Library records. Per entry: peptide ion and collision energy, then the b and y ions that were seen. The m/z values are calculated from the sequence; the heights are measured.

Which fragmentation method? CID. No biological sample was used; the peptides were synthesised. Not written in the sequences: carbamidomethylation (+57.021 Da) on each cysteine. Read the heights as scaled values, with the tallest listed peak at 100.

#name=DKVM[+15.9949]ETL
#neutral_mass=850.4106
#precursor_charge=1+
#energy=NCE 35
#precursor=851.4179
Ion m/z | intensity | annotation
244.129 | 1 | b2
343.198 | 12 | b3
362.192 | 2 | y3
490.233 | 24 | b4
509.228 | 29 | y4
608.296 | 18 | y5
619.276 | 74 | b5
720.323 | 100 | b6
736.391 | 27 | y6
//